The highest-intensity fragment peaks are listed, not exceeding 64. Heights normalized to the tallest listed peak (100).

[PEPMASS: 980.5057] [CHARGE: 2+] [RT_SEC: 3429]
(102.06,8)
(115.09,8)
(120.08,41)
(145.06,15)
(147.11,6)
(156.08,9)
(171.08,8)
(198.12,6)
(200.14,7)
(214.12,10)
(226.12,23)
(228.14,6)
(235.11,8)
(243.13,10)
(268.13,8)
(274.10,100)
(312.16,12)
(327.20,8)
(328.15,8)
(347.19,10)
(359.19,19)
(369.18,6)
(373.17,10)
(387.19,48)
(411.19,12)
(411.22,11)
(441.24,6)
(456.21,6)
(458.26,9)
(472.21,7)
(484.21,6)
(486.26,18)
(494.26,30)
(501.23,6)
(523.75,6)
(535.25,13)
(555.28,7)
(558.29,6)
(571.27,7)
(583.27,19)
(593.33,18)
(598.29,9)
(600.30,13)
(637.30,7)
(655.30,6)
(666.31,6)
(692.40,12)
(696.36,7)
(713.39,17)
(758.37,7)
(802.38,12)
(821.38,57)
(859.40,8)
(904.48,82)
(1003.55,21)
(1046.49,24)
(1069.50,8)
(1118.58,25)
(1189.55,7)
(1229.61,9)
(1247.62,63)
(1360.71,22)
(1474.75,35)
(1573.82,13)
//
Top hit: SGEIVNIEDVPDVVFAEK, probability 99%
Theoretical neutral mass: 1958.9837 Da | Precursor error: +6.7 ppm | Bonds covered: 14 of 17 | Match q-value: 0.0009 | Observed mass: 1958.997 Da | Termini: one end was not made by the enzyme | Order taken from the database: S1-G2, P11-D12, A16-E17
Fragment ions: 102.06 -> imm. E; 120.08 -> imm. F; 145.06 -> b2; 147.11 -> y1; 200.14 -> internal-NI-CO; 214.12 -> internal-VN; 228.14 -> internal-NI; 243.13 -> internal-EI; 274.10 -> b3; 312.16 -> internal-DVP; 327.20 -> internal-IVN; 347.19 -> y3; 359.19 -> a4; 369.18 -> b4-H2O; 387.19 -> b4; 411.22 -> internal-VPDV; 458.26 -> a5; 472.21 -> internal-NIED; 486.26 -> b5; 494.26 -> y4; 558.29 -> internal-PDVVF; 583.27 -> b6-NH3; 593.33 -> y5; 600.30 -> b6; 692.40 -> y6; 696.36 -> b7-NH3; 713.39 -> b7; 904.48 -> y8; 1003.55 -> y9; 1118.58 -> y10; 1229.61 -> y11-H2O; 1247.62 -> y11; 1360.71 -> y12; 1474.75 -> y13; 1573.82 -> y14

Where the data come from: Digestion enzyme: trypsin. Measured on Orbitrap Exploris 480 (HCD).